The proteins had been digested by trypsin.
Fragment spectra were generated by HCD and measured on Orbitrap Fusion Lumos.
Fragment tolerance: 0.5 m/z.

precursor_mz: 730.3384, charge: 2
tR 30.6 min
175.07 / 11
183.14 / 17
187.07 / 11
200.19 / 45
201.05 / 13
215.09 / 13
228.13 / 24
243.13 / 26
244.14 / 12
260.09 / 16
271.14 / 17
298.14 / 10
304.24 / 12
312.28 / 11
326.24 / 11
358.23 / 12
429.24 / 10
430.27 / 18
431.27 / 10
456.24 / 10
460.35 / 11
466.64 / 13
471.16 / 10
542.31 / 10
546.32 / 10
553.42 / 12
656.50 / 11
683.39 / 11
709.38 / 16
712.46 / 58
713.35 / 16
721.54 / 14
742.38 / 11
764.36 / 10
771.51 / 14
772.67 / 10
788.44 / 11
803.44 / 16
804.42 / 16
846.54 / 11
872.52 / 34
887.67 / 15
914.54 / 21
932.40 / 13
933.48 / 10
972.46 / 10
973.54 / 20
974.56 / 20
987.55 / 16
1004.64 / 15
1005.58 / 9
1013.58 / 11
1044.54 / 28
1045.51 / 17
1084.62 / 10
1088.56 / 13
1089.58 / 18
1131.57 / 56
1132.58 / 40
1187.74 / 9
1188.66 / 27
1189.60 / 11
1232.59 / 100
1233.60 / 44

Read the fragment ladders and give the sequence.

Precursor (2+) at m/z 730.3384: neutral mass 1458.662 Da.

The y-ion series, read from the C-terminus, with a start of 19.018 (water plus a proton):
y1 175.07: +156.05 = R
y2 304.24: +129.17 = E
y4 546.32: +242.08 = possibly E + L/I, or K/Q + N
y5 709.38: +163.06 = Y
y6 872.52: +163.14 = Y
y7 987.55: +115.03 = D
y8 1044.54: +56.99 = G
y9 1131.57: +87.03 = S
y10 1232.59: +101.02 = T
From the end of the y ladder to the whole peptide (MH+): 227.08 = possibly A + R, or K/Q + V, or L/I + N

b ladder as read from the N-terminus, with a proton (1.007) as the base:
b2 228.13: +227.12 = possibly A + R, or K/Q + V, or L/I + N
b ion 914.54: +686.41 = a stretch of undetermined residues

From these steps alone: <gap 227.12>TSGDYY<gap 242.08>ER.

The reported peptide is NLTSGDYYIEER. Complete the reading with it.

227.12 Da is NL, whose residues add up to 227.127.
242.08 Da is IE, whose residues add up to 242.127.
The whole peptide comes to 1458.663 Da, against 1458.662 measured.

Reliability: near certain
Ion assignments: 1232.59 y10, 1131.57 y9, 200.19 a2, 1233.60 y10 iso1, 1132.58 y9 iso1, 872.52 y6, 1044.54 y8, 228.13 b2, 914.54 b8, 1045.51 y8 iso1, 987.55 y7, 709.38 y5, 721.54 precursor-H2O 2+, 304.24 y2, 175.07 y1, 312.28 b3-NH3, 546.32 y4, 456.24 b5-NH3